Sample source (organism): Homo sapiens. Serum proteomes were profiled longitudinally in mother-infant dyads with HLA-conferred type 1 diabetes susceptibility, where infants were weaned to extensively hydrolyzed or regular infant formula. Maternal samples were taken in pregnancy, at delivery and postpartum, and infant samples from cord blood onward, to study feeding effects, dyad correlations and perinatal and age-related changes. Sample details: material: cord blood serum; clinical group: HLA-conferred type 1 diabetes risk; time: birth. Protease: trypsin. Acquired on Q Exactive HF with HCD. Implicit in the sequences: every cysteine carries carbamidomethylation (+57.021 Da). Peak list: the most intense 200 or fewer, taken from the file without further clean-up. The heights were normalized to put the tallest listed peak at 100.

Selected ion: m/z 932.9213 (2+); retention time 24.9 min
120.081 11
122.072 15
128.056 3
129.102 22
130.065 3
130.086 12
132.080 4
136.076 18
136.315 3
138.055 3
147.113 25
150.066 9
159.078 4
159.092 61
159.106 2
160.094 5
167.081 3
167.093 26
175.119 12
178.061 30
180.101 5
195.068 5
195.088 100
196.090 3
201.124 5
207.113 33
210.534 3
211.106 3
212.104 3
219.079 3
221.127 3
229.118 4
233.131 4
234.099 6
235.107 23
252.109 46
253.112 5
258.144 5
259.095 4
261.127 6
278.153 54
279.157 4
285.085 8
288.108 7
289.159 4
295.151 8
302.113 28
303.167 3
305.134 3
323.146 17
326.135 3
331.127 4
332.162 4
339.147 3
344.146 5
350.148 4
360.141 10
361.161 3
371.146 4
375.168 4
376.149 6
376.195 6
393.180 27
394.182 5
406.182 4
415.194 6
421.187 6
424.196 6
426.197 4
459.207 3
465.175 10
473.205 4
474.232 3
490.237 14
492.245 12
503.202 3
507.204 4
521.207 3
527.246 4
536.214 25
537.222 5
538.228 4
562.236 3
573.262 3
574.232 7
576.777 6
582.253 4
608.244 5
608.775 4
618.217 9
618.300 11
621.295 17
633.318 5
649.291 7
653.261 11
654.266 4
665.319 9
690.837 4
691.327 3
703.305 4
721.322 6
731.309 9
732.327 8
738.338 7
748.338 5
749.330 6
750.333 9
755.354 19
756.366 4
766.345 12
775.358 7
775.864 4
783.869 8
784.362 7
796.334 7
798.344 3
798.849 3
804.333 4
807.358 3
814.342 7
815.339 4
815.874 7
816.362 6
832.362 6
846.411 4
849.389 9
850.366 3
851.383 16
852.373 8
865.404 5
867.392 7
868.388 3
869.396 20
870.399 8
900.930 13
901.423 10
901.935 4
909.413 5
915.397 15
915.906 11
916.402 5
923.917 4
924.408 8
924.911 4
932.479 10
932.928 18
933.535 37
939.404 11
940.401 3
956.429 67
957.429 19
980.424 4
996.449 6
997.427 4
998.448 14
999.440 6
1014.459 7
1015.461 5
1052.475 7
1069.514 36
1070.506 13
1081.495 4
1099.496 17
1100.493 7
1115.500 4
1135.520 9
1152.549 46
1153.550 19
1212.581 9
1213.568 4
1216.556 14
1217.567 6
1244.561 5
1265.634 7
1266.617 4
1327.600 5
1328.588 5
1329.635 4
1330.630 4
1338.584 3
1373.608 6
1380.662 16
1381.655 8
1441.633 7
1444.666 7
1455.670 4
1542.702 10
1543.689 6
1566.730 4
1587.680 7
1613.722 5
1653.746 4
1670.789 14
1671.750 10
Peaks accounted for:
147.113 → y1+ +K
278.153 → y2+ +M
393.180 → y3+ +D
492.245 → y4+ +V
621.295 → y5+ +E
750.333 → y6+ +E
851.383 → y7+ +T
998.448 → y8+ +F
1099.496 → y9+ +T
1212.581 → y10+ +L
1327.600 → y11+ +D
1441.633 → y12+ +N
721.322 → y12++
1542.702 → y13+ +T
1613.722 → y14+ +A
807.358 → y14++
1670.789 → y15+ +G
195.088 → b2+ +GH
252.109 → b3+ +G
323.146 → b4+ +A
424.196 → b5+ +T
653.261 → b7+ +ND
766.345 → b8+ +L
867.392 → b9+ +T
1014.459 → b10+ +F
1115.500 → b11+ +T
1244.561 → b12+ +E
1373.608 → b13+ +E
1587.680 → b15+ +VD
129.102 → y1-H2O+
130.086 → y1-NH3+
261.127 → y2-NH3+
375.168 → y3-H2O+
376.149 → y3-NH3+
474.232 → y4-H2O+
732.327 → y6-H2O+
980.424 → y8-H2O+
1081.495 → y9-H2O+
1653.746 → y15-NH3+
234.099 → b3-H2O+
305.134 → b4-H2O+
406.182 → b5-H2O+
521.207 → b6-NH3+
748.338 → b8-H2O+
749.330 → b8-NH3+
849.389 → b9-H2O+
850.366 → b9-NH3+
996.449 → b10-H2O+
997.427 → b10-NH3+
167.093 → a2+
295.151 → a4+
1216.556 → a12+
923.917 → parent-H2O++
924.408 → parent-NH3++
201.124 → int DL-CO
229.118 → int DL
259.095 → int EE
326.135 → int EVD-H2O
344.146 → int EVD
360.141 → int TEE
459.207 → int TEEV
120.081 → imm(F)
196.090 → b2+ M+1
253.112 → b3+ M+1
279.157 → y2+ M+1
394.182 → y3+ M+1
654.266 → b7+ M+1
868.388 → b9+ M+1
924.911 → parent-NH3++ M+1
1015.461 → b10+ M+1
1100.493 → y9+ M+1
1217.567 → a12+ M+1
Best candidate: GHGATNDLTFTEEVDMK (prob. 99%)
Mods: none
Calculated monoisotopic mass: 1863.8309 Da
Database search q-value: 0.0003